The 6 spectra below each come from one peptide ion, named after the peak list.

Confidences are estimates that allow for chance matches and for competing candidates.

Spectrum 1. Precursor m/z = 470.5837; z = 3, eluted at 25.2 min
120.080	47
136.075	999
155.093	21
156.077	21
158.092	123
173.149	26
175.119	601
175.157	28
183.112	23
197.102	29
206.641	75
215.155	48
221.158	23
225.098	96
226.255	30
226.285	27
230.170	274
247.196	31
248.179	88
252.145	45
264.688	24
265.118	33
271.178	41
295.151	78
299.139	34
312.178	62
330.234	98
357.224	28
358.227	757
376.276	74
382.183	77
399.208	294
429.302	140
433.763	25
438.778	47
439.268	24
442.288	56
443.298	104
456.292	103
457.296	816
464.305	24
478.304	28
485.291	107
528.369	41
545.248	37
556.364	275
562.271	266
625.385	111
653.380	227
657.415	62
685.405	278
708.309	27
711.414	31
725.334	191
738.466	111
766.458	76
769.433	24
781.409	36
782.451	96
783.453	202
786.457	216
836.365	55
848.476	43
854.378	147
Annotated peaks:
175.119  y1
312.178  y2
399.208  y3
562.271  y4
725.334  y5
854.378  y6
358.227  b1
457.296  b2
556.364  b3
685.405  b4
848.476  b5
158.092  y1-NH3
295.151  y2-NH3
382.183  y3-NH3
545.248  y4-NH3
708.309  y5-NH3
836.365  y6-H2O
330.234  a1
429.302  a2
528.369  a3
657.415  a4
197.102  int. SH-CO
225.098  int. SH
136.075  imm(Y)
230.170  whole tag
First choice: [TMT6plex]-QVVEYYSHR
Conf.: firm
Modified residues: a TMT 6/10/11-plex tag on the N-terminus
Chemical formula: C61[13C]4H97N16[15N]O18
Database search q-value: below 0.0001

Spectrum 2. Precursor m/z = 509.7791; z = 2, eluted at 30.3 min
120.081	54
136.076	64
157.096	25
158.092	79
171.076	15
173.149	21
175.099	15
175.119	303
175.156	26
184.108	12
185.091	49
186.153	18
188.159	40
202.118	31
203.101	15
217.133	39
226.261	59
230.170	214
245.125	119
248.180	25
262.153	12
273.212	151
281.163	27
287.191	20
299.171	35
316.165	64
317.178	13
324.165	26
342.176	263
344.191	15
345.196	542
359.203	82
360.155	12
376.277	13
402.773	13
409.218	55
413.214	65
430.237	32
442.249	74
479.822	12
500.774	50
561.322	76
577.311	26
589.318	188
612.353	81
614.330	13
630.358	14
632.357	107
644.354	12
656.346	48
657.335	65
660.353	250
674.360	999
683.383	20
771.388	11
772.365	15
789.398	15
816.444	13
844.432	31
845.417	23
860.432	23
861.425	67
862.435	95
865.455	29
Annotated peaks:
175.119  y1
262.153  y2
359.203  y3
430.237  y4
577.311  y5
674.360  y6
345.196  b1
442.249  b2
589.318  b3
660.353  b4
844.432  b6
158.092  y1-NH3
245.125  y2-NH3
342.176  y3-NH3
413.214  y4-NH3
656.346  y6-H2O
657.335  y6-NH3
561.322  a3
632.357  a4
816.444  a6
500.774  prec-H2O++
157.096  int. PS-CO
185.091  int. PS
316.165  int. PFA
120.081  imm(F)
230.170  whole tag
First choice: [TMT6plex]-DPFAPSR
Conf.: firm
Modified residues: a TMT 6/10/11-plex tag on the N-terminus
Chemical formula: C43[13C]4H72N11[15N]O13
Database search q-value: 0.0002

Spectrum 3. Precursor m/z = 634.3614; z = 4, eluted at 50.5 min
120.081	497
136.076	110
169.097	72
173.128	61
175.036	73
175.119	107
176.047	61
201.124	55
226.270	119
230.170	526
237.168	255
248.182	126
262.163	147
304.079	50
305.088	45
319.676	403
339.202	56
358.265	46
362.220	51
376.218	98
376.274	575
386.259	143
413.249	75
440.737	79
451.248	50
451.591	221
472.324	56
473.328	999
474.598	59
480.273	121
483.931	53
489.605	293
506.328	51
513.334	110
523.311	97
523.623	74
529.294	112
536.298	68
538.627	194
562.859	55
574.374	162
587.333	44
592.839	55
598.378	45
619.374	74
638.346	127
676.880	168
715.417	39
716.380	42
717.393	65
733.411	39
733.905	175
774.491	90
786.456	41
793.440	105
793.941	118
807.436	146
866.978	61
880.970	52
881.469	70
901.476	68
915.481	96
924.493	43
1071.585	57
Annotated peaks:
376.274  y1
473.328  y2
237.168  y2++
574.374  y3
774.491  y5
386.259  b2
262.163  b3++
638.346  b4
319.676  b4++
376.218  b5++
440.737  b6++
619.374  b7++
413.249  b7+++
676.880  b8++
451.591  b8+++
733.905  b9++
489.605  b9+++
807.436  b10++
538.627  b10+++
880.970  b11++
924.493  b12++
733.411  b5-H2O
915.481  b12-H2O++
358.265  a2
173.128  int. SL-CO
201.124  int. SL
587.333  int. K[TMT6plex]DN
715.417  int. DLEK[TMT6plex]
716.380  int. EK[TMT6plex]DN
120.081  imm(F)
230.170  whole tag
881.469  b11++ 13C
First choice: [TMT6plex]-GVHDLEK[TMT6plex]DNFFSLTPK[TMT6plex]
Conf.: firm
Modified residues: a TMT 6/10/11-plex tag on the N-terminus, a TMT 6/10/11-plex tag on K7 and a TMT 6/10/11-plex tag on K16
Chemical formula: C108[13C]12H187N24[15N]3O32
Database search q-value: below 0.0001

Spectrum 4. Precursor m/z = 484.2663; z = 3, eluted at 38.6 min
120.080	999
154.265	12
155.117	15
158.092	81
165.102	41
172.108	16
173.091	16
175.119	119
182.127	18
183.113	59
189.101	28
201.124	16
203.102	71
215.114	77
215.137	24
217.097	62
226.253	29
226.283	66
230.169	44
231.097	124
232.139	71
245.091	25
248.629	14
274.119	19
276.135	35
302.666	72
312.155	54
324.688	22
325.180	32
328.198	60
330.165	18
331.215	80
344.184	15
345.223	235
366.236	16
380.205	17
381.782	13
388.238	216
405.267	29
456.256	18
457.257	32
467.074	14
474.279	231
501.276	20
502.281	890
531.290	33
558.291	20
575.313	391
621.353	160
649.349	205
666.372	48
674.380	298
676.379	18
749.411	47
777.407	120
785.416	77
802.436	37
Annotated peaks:
175.119  y1
232.139  y2
345.223  y3
575.313  y5
674.380  y6
802.436  y7
331.215  b1
388.238  b2
502.281  b3
649.349  b4
777.407  b5
158.092  y1-NH3
215.114  y2-NH3
328.198  y3-NH3
456.256  y4-H2O
558.291  y5-NH3
785.416  y7-NH3
621.353  a4
749.411  a5
183.113  int. VT-H2O
201.124  int. VT
203.102  int. TE-CO
231.097  int. TE
276.135  int. FQ
312.155  int. VTE-H2O
330.165  int. VTE
120.080  imm(F)
230.169  whole tag
First choice: [TMT6plex]-TGNFQVTELGR
Conf.: firm
Modified residues: a TMT 6/10/11-plex tag on the N-terminus
Chemical formula: C60[13C]4H104N17[15N]O20
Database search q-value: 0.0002

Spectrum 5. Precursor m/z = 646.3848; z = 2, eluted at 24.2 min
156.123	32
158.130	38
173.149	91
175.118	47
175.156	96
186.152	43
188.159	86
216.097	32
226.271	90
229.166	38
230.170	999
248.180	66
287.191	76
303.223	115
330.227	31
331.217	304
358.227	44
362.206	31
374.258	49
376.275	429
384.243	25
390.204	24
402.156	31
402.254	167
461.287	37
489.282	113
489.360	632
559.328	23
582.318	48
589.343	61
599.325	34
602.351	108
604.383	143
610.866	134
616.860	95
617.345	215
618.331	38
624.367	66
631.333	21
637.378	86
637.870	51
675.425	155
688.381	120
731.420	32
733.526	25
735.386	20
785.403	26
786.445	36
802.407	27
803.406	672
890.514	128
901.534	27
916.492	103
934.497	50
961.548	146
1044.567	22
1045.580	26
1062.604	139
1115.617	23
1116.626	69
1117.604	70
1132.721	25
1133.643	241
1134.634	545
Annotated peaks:
376.275  y1
489.360  y2
604.383  y3
675.425  y4
890.514  y6
961.548  y7
331.217  b1
402.254  b2
489.282  b3
617.345  b4
688.381  b5
803.406  b6
916.492  b7
786.445  y5-NH3
384.243  b2-H2O
785.403  b6-H2O
303.223  a1
374.258  a2
461.287  a3
637.378  prec-H2O++
637.870  prec-NH3++
216.097  int. SQ
230.170  whole tag
First choice: [TMT6plex]-TASQADIK[TMT6plex]
Conf.: firm
Modified residues: a TMT 6/10/11-plex tag on the N-terminus and a TMT 6/10/11-plex tag on K8
Chemical formula: C50[13C]8H100N12[15N]2O18
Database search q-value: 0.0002

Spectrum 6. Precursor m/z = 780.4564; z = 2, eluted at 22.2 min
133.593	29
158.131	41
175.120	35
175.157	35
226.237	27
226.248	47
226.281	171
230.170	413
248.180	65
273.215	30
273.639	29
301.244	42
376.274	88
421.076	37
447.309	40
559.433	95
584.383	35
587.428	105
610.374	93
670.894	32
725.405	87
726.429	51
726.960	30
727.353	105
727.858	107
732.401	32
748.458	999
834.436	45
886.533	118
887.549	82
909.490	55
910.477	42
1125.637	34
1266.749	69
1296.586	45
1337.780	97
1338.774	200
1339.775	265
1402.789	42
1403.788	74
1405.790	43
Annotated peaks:
376.274  y1
447.309  y2
610.374  y3
725.405  y4
587.428  b1
909.490  y6-CH4SO
886.533  b4-CH4SO
559.433  a1
748.458  prec-CH4SO++
230.170  whole tag
First choice: [TMT6plex]-K[TMT6plex]M[Oxidation]TDYAK[TMT6plex]
Conf.: good
Modified residues: a TMT 6/10/11-plex tag on the N-terminus, a TMT 6/10/11-plex tag on K1, oxidation on M2 and a TMT 6/10/11-plex tag on K7
Chemical formula: C61[13C]12H121N12[15N]3O19S
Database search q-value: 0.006

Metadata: Sample: Homo sapiens. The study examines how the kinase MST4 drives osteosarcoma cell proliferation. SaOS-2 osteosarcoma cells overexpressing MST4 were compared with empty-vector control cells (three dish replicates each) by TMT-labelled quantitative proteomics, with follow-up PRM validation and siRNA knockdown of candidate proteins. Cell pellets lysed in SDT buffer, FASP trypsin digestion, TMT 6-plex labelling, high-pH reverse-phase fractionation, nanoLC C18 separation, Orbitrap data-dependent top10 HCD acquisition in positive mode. The sample: strain: SaOS-2; material: osteosarcoma cells; tmt mix: MST4 overexpression and empty vector control, three replicates each. enzyme=trypsin. The instrument was Orbitrap Fusion, and the fragmentation method was HCD.